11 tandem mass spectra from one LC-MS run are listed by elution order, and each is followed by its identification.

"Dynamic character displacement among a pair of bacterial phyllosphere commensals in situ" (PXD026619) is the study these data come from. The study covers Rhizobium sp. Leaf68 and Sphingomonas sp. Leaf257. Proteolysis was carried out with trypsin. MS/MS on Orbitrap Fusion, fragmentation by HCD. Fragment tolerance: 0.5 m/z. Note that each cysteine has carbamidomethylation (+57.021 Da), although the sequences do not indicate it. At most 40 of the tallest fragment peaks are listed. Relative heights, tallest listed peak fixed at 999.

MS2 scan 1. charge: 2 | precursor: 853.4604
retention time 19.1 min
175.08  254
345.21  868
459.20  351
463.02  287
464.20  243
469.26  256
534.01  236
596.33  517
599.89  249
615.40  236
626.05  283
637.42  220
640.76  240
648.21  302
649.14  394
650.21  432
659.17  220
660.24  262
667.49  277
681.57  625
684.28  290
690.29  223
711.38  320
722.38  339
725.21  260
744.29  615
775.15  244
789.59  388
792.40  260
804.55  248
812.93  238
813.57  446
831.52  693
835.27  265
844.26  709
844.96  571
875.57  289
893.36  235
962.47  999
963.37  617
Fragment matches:
345.21	y3+
844.26	parent-H2O++
681.57	b13++
596.33	b6+
813.57	y7+
459.20	b5+
875.57	b9-H2O+
792.40	b8+
893.36	b9+
Call: TSGGRHPVTPWGKPTK [90%]

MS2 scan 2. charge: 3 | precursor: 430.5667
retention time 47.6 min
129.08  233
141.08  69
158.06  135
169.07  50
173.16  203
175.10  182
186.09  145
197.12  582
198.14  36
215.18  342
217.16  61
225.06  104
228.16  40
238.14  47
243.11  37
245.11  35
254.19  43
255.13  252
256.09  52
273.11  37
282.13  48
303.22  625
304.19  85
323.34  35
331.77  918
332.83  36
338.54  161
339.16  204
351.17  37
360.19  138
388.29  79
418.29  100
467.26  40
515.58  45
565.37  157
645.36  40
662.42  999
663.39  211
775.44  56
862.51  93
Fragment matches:
662.42	y5+
331.77	y5++
303.22	y2+
215.18	a2+
663.39	y5+ 13C
339.16	b3-H2O+
175.10	y1+
565.37	y4+
158.06	y1-NH3+
225.06	b2-H2O+
418.29	y3+
862.51	y7+
388.29	y6++
775.44	y6+
467.26	y8++
645.36	y5-NH3+
243.11	b2+
Call: EINASIPFDKR [99%]

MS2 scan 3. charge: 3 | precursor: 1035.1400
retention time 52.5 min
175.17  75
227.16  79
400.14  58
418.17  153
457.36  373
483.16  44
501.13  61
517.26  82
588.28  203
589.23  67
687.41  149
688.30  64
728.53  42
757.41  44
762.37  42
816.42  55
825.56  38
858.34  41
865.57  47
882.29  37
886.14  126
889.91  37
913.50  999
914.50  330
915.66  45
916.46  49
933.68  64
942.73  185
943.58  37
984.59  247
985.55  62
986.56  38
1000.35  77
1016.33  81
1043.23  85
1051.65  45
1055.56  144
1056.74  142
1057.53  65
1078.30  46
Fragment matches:
913.50	y8+
457.36	y8++
914.50	y8+ 13C
984.59	y9+
588.28	y5+
942.73	y17++
418.17	y3+ or b4+
687.41	y6+
1055.56	y10+
886.14	y16++
517.26	y4+
1016.33	b18-H2O++ or b18-NH3++
175.17	y1+
589.23	y5+ 13C
933.68	y17-H2O++
688.30	y6+ 13C
985.55	y9+ 13C
501.13	b5-H2O+
816.42	y7+
865.57	b15-H2O++
1051.65	b19-H2O++
762.37	b7+
Call: SDNTTNETQNDLREETAEAAPEVAVQDR [99%]

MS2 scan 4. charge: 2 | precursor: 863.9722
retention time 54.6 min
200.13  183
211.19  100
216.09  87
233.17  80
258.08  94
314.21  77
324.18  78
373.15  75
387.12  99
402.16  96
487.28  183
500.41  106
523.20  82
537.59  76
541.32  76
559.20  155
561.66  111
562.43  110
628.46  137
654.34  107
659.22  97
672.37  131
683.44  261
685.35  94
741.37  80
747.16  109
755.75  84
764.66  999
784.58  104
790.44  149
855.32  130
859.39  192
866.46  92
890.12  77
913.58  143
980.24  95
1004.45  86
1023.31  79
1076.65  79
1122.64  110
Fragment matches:
764.66	y13++
200.13	b2+
790.44	y6+
387.12	y3-H2O+
258.08	y2-H2O+
1004.45	y8+
523.20	b5+
Call: AQPLIEATLKQEETR [90%]

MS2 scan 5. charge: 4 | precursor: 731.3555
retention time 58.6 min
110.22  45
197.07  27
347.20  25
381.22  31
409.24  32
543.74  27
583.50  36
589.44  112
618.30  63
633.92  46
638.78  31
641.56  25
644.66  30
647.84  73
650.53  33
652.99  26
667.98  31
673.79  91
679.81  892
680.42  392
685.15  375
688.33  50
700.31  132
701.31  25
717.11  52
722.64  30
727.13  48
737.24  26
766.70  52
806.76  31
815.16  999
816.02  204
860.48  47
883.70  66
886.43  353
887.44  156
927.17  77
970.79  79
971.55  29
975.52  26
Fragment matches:
815.16	y14++
679.81	y18+++
886.43	b8+
887.44	b8+ 13C
589.44	y15+++
673.79	y18-H2O+++
970.79	y17++
927.17	y16++
883.70	y15++
717.11	y12++
766.70	y13++
860.48	y8+
110.22	imm. H
975.52	y9+
347.20	y3+
Call: ADERIEGDPSSHPVWRDDESALLATR [90%]

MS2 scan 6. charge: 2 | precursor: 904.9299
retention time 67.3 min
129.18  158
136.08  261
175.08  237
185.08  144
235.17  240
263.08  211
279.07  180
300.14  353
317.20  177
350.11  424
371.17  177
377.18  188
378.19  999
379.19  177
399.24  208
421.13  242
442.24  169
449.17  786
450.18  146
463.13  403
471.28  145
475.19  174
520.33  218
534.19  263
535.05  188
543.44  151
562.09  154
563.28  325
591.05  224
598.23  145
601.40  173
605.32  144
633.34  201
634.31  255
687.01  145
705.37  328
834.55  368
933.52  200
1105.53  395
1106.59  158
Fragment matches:
378.19	b3+
449.17	b4+
350.11	a3+
1105.53	y11+
834.55	y8+
705.37	y7+
563.28	y5+
136.08	imm. Y
634.31	y6+
421.13	a4+
235.17	a2+
175.08	y1+
263.08	b2+
633.34	b6+
933.52	y9+
377.18	y3+
379.19	b3+ 13C
1106.59	y11+ 13C
450.18	b4+ 13C
605.32	a6+
Call: VYDAIAAGDVEAAGEAMR [99%]

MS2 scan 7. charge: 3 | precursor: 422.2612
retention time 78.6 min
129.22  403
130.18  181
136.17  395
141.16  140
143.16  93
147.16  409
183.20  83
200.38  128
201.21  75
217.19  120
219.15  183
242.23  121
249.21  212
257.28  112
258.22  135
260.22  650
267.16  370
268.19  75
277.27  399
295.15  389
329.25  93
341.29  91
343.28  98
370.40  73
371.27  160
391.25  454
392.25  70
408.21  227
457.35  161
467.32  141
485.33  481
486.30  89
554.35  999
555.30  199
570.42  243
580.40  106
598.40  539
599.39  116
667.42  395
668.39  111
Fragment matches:
554.35	y4+
260.22	y2+
598.40	b6+
485.33	b5+
391.25	y3+
147.16	y1+
129.22	y1-H2O+
136.17	imm. Y
667.42	y5+
555.30	y4+ 13C
467.32	b5-H2O+
242.23	y2-H2O+
599.39	b6+ 13C
668.39	y5+ 13C
580.40	b6-H2O+
329.25	b3+
486.30	b5+ 13C
392.25	y3+ 13C
Call: KVTVGIIYMLK [99%]

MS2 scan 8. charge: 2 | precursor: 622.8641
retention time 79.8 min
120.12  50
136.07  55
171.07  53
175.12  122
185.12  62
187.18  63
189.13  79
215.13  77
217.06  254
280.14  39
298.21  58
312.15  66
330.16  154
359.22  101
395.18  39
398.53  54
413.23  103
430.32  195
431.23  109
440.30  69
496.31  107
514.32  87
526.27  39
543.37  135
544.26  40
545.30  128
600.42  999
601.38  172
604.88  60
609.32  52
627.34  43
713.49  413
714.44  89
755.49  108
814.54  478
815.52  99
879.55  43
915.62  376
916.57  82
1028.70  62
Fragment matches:
600.42	y6+
814.54	y8+
713.49	y7+
915.62	y9+
217.06	b2+
430.32	y4+
601.38	y6+ 13C
330.16	b3+
543.37	y5+
175.12	y1+
431.23	b4+
413.23	b4-H2O+ or y4-NH3+
359.22	y3+
815.52	b8+
714.44	y7+ 13C
514.32	b5-H2O+
916.57	y9+ 13C
189.13	a2+
312.15	b3-H2O+
1028.70	y10+
627.34	b6-H2O+
544.26	y5+ 13C
526.27	y5-NH3+
Call: TDLTTLGIAAIR [99%]

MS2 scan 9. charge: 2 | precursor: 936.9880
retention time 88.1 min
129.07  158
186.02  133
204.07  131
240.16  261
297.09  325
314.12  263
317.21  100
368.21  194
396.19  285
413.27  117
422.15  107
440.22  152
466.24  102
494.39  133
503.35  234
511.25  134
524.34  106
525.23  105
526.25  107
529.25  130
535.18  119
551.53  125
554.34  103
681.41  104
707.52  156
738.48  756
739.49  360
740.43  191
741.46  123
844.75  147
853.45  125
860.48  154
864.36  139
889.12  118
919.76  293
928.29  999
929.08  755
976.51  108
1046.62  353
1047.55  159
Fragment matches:
928.29	parent-H2O++
1046.62	y9+
297.09	b3-NH3+
396.19	b4-NH3+
314.12	b3+
503.35	y4+
1047.55	y9+ 13C
860.48	y7+
186.02	b2+
413.27	b4+
524.34	b5-H2O+
Call: QGQVEATIADIEDKLSR [90%]

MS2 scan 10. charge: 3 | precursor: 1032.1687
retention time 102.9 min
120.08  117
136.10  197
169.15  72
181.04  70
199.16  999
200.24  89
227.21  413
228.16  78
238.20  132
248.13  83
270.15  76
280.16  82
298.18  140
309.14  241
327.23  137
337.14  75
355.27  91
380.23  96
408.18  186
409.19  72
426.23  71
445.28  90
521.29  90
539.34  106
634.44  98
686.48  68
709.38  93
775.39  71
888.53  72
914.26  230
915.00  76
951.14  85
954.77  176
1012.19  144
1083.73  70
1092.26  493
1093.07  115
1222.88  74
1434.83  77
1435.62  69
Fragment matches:
199.16	a2+
1092.26	y17++
227.21	b2+
914.26	y22+++
954.77	y15++
1012.19	y16++
298.18	b3+
120.08	imm. F
634.44	b7-H2O+
355.27	b4+
248.13	y2+
280.16	b3-H2O+
1434.83	y24++
270.15	a3+
337.14	b4-H2O+
888.53	y7+
775.39	y6+
Call: LIAGPTVFICDECVELCNDIIREETK [90%]

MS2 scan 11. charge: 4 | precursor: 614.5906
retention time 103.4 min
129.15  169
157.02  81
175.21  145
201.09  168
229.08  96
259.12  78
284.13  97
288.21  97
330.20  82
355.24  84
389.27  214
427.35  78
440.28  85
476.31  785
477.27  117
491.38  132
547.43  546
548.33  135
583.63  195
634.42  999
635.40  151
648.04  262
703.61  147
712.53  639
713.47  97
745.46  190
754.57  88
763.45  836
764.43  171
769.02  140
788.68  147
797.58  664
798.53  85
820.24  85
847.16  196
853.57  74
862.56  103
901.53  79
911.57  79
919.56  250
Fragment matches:
634.42	y6+
763.45	y7+
476.31	y4+
797.58	b15++
712.53	b13++
547.43	y5+
648.04	b12++
919.56	y9+
389.27	y3+
847.16	b16++
583.63	b11++
745.46	y7-H2O+
764.43	y7+ 13C
129.15	b2++
635.40	y6+ 13C
788.68	b15-H2O++
703.61	b13-H2O++
175.21	y1+
769.02	b14++
548.33	y5+ 13C
491.38	b9++
477.27	y4+ 13C
862.56	y8+
288.21	y2+
754.57	b7+
911.57	b17++
901.53	y9-H2O+
853.57	b8+
Call: KKTPADLVQLAEELGVESASTLR [99%]